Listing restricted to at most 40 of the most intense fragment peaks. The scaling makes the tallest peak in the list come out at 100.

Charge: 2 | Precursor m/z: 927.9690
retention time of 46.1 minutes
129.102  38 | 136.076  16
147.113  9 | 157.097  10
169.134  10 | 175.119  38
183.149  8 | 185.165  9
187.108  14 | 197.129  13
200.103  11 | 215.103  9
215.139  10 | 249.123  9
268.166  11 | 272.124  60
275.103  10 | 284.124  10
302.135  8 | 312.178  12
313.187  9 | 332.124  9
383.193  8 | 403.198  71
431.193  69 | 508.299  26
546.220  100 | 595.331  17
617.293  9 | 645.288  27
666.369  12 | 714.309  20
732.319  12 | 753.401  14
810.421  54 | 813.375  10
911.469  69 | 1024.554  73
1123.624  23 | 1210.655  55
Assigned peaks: 175.119: y1 +R, 312.178: y2 +H, 508.299: y4 +PV, 595.331: y5 +S, 666.369: y6 +A, 753.401: y7 +S, 810.421: y8 +G, 911.469: y9 +T, 1024.554: y10 +L, 1123.624: y11 +V, 1210.655: y12 +S, 275.103: b2 +(-17.03)-QY, 332.124: b3 +G, 431.193: b4 +V, 546.220: b5 +D, 645.288: b6 +V, 732.319: b7 +S, 714.309: b7-H2O, 813.375: b8-H2O, 403.198: a4, 617.293: a6, 129.102: int. GV-CO, 157.097: int. GV, 169.134: int. PV-CO, 187.108: int. VS, 197.129: int. PV, 215.103: int. VD, 215.139: int. LT, 272.124: int. GVD, 284.124: int. DVS-H2O, 302.135: int. DVS, 136.076: imm Y
First choice: (-17.03)-QYGVDVSVLTGSASPVHR - 99%
Modified residues: cyclisation to pyroglutamate on the N-terminus
Precursor mass error: -2.0 ppm
Explained intensity: 93%
Backbone bonds with an ion: 15 of 17
Protein match: Periplasmic protein involved in polysaccharide export (VSAL_I0277, B6EPI2)
Taxon: Aliivibrio salmonicida
Precursor neutral mass: 1853.923 Da
Residues whose order the peaks leave open: Q1-Y2, P15-V16

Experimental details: Organism(s): Aliivibrio salmonicida LFI1238. Sample conditions: strain: LFI1238; medium: minimal medium with 1% beta-chitin as sole carbon source; time: mid-exponential phase. Proteolysis was carried out with trypsin. Spectra were acquired by HCD fragmentation; the instrument was Q Exactive.